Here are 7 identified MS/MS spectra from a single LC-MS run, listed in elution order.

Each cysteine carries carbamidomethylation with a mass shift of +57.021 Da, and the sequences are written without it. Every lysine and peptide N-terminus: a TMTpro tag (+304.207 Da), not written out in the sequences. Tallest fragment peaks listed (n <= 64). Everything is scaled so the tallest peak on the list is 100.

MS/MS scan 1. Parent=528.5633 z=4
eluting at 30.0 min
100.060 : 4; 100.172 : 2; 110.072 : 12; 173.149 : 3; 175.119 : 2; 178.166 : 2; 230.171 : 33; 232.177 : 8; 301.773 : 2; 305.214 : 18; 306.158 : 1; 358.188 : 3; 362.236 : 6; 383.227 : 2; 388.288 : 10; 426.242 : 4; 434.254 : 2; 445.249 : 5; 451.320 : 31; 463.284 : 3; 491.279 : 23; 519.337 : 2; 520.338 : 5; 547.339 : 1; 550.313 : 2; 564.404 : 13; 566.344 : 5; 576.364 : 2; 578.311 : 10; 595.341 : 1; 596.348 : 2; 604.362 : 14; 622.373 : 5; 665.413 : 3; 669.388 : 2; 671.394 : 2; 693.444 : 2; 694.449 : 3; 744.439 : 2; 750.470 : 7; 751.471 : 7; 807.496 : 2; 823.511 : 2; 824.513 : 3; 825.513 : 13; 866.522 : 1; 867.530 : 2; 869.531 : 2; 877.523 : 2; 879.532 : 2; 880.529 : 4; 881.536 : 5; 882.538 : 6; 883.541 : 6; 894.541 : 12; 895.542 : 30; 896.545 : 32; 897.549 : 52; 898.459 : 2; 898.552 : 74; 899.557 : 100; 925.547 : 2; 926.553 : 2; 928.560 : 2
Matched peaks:
451.320: y1
566.344: y2
665.413: y3
578.311: b3
358.188: b4^2+
383.227: b5^3+
426.242: b6^3+
445.249: b7^3+
550.313: a3
110.072: imm. H
305.214: tag ion
Best hit: SGEHKEGIVDK (90%)
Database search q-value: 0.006 | From protein: Dehydrin HIRD11 (HIRD11, Q9SLJ2) | Organism: Arabidopsis thaliana

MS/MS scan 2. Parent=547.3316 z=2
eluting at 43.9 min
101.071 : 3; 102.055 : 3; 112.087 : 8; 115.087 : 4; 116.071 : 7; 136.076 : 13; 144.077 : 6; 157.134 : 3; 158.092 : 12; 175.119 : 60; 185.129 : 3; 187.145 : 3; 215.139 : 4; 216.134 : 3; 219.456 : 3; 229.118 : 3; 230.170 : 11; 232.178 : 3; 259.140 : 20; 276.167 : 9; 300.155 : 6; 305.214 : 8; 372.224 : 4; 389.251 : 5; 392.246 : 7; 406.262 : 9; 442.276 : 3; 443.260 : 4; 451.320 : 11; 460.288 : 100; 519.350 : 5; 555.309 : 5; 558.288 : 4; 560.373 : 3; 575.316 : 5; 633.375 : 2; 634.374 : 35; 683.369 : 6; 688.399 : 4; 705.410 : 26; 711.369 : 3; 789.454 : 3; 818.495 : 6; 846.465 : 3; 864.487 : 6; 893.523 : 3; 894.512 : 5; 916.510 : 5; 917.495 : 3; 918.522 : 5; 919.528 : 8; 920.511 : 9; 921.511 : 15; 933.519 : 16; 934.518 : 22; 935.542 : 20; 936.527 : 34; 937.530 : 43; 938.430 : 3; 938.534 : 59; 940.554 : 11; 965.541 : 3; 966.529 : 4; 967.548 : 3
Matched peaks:
175.119: y1
276.167: y2
389.251: y3
460.288: y4
575.316: y5
688.399: y6
406.262: b1
519.350: b2
634.374: b3
705.410: b4
818.495: b5
158.092: y1-NH3
259.140: y2-NH3
372.224: y3-NH3
442.276: y4-H2O
443.260: y4-NH3
558.288: y5-NH3
157.134: internal AL-CO
185.129: internal AL
187.145: internal LT-CO
215.139: internal LT
229.118: internal ID
300.155: internal IDA
112.087: imm. R-NH3
305.214: tag ion
Best hit: TIDALTR (99%)
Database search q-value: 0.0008

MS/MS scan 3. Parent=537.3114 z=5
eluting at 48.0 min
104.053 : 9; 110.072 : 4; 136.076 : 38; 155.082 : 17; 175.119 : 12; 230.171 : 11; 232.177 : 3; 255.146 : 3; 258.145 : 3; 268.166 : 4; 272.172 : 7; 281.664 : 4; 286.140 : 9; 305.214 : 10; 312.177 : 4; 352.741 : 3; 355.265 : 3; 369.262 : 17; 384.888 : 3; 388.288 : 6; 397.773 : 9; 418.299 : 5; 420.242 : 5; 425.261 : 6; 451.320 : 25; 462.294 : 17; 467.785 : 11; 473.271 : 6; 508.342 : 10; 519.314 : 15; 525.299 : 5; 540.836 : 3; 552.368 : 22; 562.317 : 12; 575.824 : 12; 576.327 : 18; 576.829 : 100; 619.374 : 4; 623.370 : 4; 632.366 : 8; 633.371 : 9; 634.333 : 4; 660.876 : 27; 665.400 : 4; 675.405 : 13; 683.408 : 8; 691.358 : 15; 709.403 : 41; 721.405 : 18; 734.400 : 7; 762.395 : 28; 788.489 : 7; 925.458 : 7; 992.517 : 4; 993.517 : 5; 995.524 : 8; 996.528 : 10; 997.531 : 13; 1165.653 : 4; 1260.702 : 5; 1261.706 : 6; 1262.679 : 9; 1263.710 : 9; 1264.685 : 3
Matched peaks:
175.119: y1
272.172: y2
352.741: y3^2+
467.785: y5^2+
525.299: y6^2+
575.824: y7^2+
632.366: y8^2+
660.876: y9^2+
709.403: y10^2+
473.271: y10^3+
369.262: b1^2+
397.773: b2^2+
462.294: b3^2+
519.314: b4^2+
576.829: b5^2+
633.371: b6^2+
255.146: y2-NH3
155.082: internal PG
268.166: internal LPG
305.214: tag ion
Best hit: KGENDLPGLTDTEKPR (99%)
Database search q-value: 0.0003
Another precursor seems to contribute: DVDGAYMTK/3 at m/z 536.63, with y1 451.320, y2 552.368, b3 634.333, y3 683.408, b4 691.358, b5 762.395, b6 925.458

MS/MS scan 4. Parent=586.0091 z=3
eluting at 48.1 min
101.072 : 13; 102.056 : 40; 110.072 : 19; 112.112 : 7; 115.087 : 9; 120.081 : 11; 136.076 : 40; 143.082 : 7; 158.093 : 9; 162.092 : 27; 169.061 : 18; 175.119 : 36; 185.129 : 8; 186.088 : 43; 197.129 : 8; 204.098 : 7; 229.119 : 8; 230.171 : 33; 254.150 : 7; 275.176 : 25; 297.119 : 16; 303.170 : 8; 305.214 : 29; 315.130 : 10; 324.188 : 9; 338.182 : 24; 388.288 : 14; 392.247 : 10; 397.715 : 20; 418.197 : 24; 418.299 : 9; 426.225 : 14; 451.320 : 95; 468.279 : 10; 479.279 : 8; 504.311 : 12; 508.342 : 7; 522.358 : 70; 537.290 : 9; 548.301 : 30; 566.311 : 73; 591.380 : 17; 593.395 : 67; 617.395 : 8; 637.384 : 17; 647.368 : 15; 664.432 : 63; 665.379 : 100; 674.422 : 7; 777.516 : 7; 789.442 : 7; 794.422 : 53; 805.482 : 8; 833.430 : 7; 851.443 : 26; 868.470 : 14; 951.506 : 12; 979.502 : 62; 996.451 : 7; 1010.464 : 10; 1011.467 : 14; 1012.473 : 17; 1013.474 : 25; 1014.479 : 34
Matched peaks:
451.320: y1
522.358: y2
593.395: y3
664.432: y4
777.516: y5
392.247: b1
479.279: b2
566.311: b3
665.379: b4
794.422: b5
851.443: b6
979.502: b7
548.301: b3-H2O
647.368: b4-H2O
833.430: b6-H2O
637.384: a4
951.506: a7
115.087: internal AA-CO
143.082: internal AA
158.093: internal GQ-CO
185.129: internal IA
186.088: internal GQ
229.119: internal VE
297.119: internal EGQ-H2O
315.130: internal EGQ
101.072: imm. Q
102.056: imm. E
305.214: tag ion
Best hit: SSSVEGQIAAAK (99%)
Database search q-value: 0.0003

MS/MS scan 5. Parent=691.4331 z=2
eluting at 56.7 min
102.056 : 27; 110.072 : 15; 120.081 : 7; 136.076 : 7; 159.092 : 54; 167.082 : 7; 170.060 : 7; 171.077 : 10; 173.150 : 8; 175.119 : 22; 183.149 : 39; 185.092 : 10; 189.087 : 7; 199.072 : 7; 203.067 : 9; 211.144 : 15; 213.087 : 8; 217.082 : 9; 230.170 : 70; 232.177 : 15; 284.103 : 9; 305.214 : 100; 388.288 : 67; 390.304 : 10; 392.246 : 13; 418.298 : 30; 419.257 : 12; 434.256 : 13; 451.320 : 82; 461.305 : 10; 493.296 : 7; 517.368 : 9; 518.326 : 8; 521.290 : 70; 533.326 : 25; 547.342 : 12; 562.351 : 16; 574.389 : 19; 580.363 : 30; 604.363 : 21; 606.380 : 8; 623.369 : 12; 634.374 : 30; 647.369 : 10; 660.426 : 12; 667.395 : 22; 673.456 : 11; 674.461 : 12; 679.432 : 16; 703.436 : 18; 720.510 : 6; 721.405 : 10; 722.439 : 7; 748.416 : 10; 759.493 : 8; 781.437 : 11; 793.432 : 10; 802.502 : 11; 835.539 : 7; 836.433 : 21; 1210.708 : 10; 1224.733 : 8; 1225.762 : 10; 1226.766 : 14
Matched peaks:
451.320: y1
580.363: y2
679.432: y3
418.298: b1
533.326: b2
604.363: b3
703.436: b4
802.502: b5
562.351: y2-H2O
390.304: a1
102.056: imm. E
305.214: tag ion
Best hit: LDAVVEK (99%)
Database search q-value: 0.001

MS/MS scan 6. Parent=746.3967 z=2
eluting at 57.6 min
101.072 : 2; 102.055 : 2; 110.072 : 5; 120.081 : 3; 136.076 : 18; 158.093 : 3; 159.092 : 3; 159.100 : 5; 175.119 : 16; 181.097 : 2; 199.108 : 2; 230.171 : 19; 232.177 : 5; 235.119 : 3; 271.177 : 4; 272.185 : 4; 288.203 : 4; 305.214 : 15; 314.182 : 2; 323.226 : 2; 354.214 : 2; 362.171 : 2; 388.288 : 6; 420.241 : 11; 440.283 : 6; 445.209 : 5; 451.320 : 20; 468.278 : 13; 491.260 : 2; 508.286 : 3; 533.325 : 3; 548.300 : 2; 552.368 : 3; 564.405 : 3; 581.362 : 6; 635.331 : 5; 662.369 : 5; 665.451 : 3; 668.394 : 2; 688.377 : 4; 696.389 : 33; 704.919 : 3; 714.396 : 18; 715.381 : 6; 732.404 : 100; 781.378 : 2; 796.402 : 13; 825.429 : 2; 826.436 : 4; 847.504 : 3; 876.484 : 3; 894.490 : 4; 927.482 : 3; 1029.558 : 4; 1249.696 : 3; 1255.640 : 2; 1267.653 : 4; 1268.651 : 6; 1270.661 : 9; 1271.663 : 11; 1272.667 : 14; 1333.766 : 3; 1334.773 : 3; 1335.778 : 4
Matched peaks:
175.119: y1
288.203: y2
796.402: y6
468.278: b1
581.362: b2
696.389: b3
894.490: b5
158.093: y1-NH3
271.177: y2-NH3
732.404: y6-CH4SO
876.484: b5-H2O
440.283: a1
668.394: a3
714.396: p-CH4SO^2+
362.171: internal PTY
136.076: imm. Y
305.214: tag ion
Best hit: YIDPTYM[Oxidation]IR (99%)
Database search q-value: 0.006

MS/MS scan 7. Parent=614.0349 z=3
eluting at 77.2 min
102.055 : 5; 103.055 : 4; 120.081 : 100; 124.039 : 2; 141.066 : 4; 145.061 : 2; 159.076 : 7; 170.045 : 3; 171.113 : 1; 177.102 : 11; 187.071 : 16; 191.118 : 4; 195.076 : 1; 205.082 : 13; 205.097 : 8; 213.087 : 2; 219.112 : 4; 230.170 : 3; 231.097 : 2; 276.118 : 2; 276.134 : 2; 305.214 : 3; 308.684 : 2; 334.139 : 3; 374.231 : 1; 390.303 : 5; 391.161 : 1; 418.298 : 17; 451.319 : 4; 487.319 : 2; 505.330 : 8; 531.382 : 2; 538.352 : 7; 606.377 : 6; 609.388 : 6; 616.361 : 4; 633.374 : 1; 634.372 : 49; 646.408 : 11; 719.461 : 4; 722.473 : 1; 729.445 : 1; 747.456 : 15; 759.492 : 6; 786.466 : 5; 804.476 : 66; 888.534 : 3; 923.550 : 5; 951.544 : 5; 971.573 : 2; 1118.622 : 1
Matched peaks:
451.319: y1
538.352: y2
609.388: y3
722.473: y4
418.298: b1
531.382: b2
646.408: b3
759.492: b4
888.534: b5
1118.622: b7
971.573: b6-H2O
390.303: a1
102.055: imm. E
305.214: tag ion
Best hit: IIDLETEIASK (90%)
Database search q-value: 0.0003

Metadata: Sample organism: Arabidopsis thaliana. Conditions of this sample: material: seedlings; medium: MS solid medium. Proteins were subjected to digestion with trypsin. The fragmentation method was HCD, and the measurements were made on Q Exactive HF.